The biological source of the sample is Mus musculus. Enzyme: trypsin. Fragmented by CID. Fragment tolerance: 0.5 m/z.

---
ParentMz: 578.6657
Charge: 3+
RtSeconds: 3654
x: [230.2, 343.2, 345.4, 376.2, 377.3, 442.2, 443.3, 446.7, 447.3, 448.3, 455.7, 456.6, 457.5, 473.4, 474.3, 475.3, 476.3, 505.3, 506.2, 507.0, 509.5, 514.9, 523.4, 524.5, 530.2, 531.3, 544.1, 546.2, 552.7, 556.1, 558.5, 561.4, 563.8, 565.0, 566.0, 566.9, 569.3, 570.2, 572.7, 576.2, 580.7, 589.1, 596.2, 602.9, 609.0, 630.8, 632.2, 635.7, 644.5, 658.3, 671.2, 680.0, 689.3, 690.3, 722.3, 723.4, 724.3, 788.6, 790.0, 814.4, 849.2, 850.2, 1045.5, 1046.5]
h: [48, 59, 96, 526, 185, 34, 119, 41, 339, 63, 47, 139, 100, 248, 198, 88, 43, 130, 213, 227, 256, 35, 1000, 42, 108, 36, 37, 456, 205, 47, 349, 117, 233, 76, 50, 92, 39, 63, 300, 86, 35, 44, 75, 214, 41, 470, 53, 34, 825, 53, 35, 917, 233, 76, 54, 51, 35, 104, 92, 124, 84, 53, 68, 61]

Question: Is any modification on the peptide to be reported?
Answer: Yes, it has a TMT 6/10/11-plex tag on the N-terminus and a TMT 6/10/11-plex tag on K11.

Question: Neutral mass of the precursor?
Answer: 1732.975 Da, obtained as 3 × (m/z − 1.00728).

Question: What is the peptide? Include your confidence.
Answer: (tmt)-TQFENPVLEAK(tmt)
Estimated probability: 99%

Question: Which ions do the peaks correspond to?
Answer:
523.4: b_7++
680.0: b_10++
644.5: b_9++
376.2: y_1
447.3: y_2
572.7: precursor-H2O+++
689.3: y_4
377.3: y_1 isotope
443.3: y_6++
788.6: y_5
345.4: y_4++
576.2: y_3
849.2: b_5
690.3: y_4 isotope
1045.5: b_7
448.3: y_2 isotope
850.2: b_5 isotope
442.2: b_2-NH3

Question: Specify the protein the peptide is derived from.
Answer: Membrane-associated guanylate kinase, WW and PDZ domain-containing protein 2 (Magi2, Q9WVQ1), residues 373 to 383; the same sequence is also encoded elsewhere (other genes: 1).

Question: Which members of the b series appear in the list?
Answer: b5, b7, b9 and b10.

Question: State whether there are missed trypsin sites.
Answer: Zero missed sites.

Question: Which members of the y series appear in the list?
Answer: y1, y2, y3, y4, y5 and y6.